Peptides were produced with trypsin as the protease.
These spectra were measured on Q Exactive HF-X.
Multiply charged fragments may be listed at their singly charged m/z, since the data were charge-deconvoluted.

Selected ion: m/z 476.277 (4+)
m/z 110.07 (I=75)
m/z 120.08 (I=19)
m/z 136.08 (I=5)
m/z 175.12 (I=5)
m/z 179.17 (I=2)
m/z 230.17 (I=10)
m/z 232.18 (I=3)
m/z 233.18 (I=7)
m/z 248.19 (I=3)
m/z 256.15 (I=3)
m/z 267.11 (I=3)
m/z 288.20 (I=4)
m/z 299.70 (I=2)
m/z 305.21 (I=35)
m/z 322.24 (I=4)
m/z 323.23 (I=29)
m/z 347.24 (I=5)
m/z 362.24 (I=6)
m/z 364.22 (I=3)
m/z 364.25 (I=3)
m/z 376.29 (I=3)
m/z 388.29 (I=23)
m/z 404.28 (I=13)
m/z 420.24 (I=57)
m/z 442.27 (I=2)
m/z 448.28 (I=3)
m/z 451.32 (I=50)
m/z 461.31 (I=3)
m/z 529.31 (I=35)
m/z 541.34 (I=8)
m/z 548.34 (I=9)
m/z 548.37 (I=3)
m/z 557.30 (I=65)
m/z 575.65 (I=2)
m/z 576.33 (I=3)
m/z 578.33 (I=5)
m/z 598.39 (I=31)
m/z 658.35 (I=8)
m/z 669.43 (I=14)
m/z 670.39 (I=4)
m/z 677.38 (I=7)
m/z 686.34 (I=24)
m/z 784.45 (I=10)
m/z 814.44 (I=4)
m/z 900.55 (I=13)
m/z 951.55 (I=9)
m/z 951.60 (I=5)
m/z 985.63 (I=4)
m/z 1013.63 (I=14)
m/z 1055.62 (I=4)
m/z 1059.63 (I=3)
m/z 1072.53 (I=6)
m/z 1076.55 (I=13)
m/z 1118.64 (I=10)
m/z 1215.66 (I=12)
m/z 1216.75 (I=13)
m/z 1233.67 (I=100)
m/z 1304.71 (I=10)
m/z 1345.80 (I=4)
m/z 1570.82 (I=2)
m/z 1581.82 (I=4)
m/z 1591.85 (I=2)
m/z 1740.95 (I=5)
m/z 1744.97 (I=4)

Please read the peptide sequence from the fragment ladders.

The neutral mass calculated from the precursor m/z 476.277 and charge 4+ is 1901.079 Da.

y ions: C-terminus first, starting mass water plus a proton (19.018):
y1 451.32: +432.30 = K(+304.21)
y2 598.39: +147.07 = F
y3 669.43: +71.04 = A
y4 784.45: +115.02 = D
y5 1216.75: +432.30 = K(+304.21)
y6 1345.80: +129.05 = E
From the last y ion up to MH+: 556.29 = possibly D + H, after taking off the terminal +304.21

b series (read from the N-terminus; start 1.007, a proton):
b1 420.24: +419.23 = D with the terminal +304.21
b2 557.30: +137.06 = H
b3 686.34: +129.04 = E
b4 1118.64: +432.30 = K(+304.21)
b5 1233.67: +115.03 = D
b6 1304.71: +71.04 = A
Step from the final b ion to the whole peptide (MH+ - H2O): 579.37 = possibly F + K(+304.21)

Record: peptide [+304.2071]-DHEK[+304.2071]DAFK[+304.2071], matched; mass 1901.083 Da, calculated.

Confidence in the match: 99%
Peak labels: y_1 at 451.32 | y_2 at 598.39 | y_2^2 at 299.70 | y_3 at 669.43 | y_4 at 784.45 | y_5 at 1216.75 | y_6 at 1345.80 | b_1 at 420.24 | b_2 at 557.30 | b_3 at 686.34 | b_4 at 1118.64 | b_5 at 1233.67 | b_6 at 1304.71 | b_5-H2O at 1215.66 | a_2 at 529.31 | a_3 at 658.35 | parent^2 at 951.55 | int. HE at 267.11 | int. K[+304.2071]D at 548.34 | int. EK[+304.2071]D at 677.38 | int. HEK[+304.2071]D at 814.44 | Imm-H at 110.07 | Imm-F at 120.08 | intact tag at 305.21